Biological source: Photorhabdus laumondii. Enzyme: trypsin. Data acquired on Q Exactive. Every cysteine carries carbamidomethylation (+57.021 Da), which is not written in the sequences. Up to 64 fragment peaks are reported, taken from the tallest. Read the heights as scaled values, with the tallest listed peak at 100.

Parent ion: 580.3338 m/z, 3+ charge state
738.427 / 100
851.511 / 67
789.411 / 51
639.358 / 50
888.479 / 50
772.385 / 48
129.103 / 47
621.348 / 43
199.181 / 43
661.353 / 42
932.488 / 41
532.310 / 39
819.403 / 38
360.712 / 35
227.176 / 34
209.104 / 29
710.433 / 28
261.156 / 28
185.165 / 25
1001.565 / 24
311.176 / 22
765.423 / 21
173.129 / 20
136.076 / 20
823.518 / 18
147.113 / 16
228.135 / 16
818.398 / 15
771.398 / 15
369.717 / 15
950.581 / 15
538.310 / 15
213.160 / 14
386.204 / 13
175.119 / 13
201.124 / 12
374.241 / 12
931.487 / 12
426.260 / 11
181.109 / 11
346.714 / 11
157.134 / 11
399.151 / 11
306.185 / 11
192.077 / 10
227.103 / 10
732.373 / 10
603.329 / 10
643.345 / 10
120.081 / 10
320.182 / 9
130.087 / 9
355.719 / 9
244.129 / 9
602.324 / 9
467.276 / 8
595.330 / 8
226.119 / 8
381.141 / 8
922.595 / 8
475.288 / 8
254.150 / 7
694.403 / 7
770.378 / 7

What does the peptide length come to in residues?
17 amino acid residues.

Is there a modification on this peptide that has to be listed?
No modification to report.

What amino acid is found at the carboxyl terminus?
Residue: lysine (K).

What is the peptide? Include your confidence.
GRGPVATVLVQEGTLNK [99%]

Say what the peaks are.
y1-H2O = 129.10; y1-NH3 = 130.09; y1 = 147.11; TV-CO internal = 173.13; VL-CO internal = 185.17; TV internal = 201.12; VL internal = 213.16; VQ internal = 228.14; y2-NH3 = 244.13; GPV internal = 254.15; y2 = 261.16; b7-H2O^2 = 311.18; b7^2 = 320.18; b8-H2O^2 = 360.71; b8^2 = 369.72; y3 = 374.24; y7-H2O^2 = 386.20; b9^2 = 426.26; b5 = 467.28; y4 = 475.29; y5 = 532.31; b6 = 538.31; b7-H2O = 621.35; b7 = 639.36; y6-H2O = 643.35; y6 = 661.35; a8 = 710.43; b8 = 738.43; y7-H2O = 771.40; y7-NH3 = 772.39; y7 = 789.41; a9 = 823.52; b9 = 851.51; y8 = 888.48; a10 = 922.60; b10 = 950.58; y9 = 1001.57

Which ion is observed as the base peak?
m/z 738.427 is due to b8, that is, the first 8 residues (GRGPVATV), charge 1+.

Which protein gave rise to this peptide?
Translation initiation factor IF-2 (infB, Q7MYY7), residues 596 to 612.